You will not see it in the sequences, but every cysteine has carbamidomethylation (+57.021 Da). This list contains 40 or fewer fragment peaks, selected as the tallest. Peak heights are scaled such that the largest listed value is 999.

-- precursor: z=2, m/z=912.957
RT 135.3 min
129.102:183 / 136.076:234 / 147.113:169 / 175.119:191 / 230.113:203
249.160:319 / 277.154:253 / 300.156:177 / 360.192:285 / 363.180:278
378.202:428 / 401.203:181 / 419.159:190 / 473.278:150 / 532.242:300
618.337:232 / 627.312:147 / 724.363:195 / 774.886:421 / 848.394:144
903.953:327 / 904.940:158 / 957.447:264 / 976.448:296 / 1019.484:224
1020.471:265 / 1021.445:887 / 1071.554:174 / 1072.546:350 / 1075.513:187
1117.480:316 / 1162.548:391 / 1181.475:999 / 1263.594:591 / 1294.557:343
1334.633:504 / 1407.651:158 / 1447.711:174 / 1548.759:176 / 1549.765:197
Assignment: LYTLATSVNEDRWEK - 0.99
Mods: none
Formula: C81H125N21O27
Monoisotopic mass: 1823.9054 Da
Explained intensity: 49%
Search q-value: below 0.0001
Observed mass: 1823.899 Da
Stretches of unproven order: L1-Y2, N9-D11, R12-W13
Marked peaks: 129.102 y1-H2O | 136.076 imm Y | 147.113 y1 | 249.160 a2 | 277.154 b2 | 360.192 b3-H2O | 378.202 b3 | 473.278 b4-H2O | 618.337 y4 | 724.363 y12²⁺ | 774.886 y13²⁺ | 903.953 prec-H2O²⁺ | 976.448 y7 | 1075.513 y8 | 1162.548 y9 | 1263.594 y10 | 1334.633 y11 | 1447.711 y12 | 1548.759 y13 | 1549.765 b13

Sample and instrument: The sample: organism: Synechococcus; treatment: uninfected. For digestion, trypsin was used. Mass spectrometer: Q Exactive. Fragmentation method: HCD.